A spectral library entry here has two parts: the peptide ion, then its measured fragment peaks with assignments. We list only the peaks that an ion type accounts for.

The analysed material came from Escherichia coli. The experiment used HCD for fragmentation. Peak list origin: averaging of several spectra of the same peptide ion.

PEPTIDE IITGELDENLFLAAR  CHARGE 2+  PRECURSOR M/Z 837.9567
120.082 29 immonium F
159.077 18 int. TG
175.120 25 y1
199.182 100 a2
215.141 35 int. IT
227.177 43 b2
228.136 14 int. NL
246.158 14 y2
288.121 34 int. TGE
317.196 28 y3
430.279 20 y4
690.433 13 y6
804.479 25 y7
933.524 44 y8
1048.550 76 y9
1161.636 61 y10
1290.683 17 y11
1347.699 52 y12
1448.750 94 y13
P(correct): 99%